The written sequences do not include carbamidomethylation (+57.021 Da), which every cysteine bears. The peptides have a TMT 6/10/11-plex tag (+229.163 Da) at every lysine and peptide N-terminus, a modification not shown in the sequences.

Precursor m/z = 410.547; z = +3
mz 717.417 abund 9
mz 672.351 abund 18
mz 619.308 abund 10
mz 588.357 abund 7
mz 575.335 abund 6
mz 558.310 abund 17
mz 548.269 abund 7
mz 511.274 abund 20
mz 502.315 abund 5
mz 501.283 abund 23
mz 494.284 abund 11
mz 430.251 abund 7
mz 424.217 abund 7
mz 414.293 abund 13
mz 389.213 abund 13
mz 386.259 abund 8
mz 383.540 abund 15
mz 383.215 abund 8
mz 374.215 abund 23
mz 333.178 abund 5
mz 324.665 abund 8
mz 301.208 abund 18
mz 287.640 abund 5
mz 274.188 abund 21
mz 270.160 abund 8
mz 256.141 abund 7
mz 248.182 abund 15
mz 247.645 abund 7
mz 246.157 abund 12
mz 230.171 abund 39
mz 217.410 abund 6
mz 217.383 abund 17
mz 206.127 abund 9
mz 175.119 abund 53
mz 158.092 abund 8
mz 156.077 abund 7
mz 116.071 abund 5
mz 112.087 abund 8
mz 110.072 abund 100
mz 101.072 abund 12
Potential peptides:
- GVDGNM[Oxidation]HVR, 0.99
PTMs: oxidation on M6; Theoretical neutral mass: 1228.6185 Da; Explained intensity: 55%; Cleavages seen: 7 of 8; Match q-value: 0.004; Measured neutral mass: 1228.619 Da; Order not fixed by the main ion series: G1-V2
Fragment matches:
ion	m/z
y1	175.119
y2	274.188
y3^2	206.127
b2	386.259
b3	501.283
b4	558.310
b5	672.351
y1-17	158.092
y4-64	494.284
precursor-64^3	389.213
immonium H	110.072
immonium R-17	112.087
whole tag	230.171

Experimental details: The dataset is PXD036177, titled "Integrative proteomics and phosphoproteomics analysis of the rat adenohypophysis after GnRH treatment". The biological source of the sample is Rattus norvegicus. Conditions of this sample: material: adenohypophysis; multiplexed conditions: negative control and GnRH (gonadorelin) treated. Protease: trypsin. The instrument was Q Exactive HF, and the fragmentation method was HCD.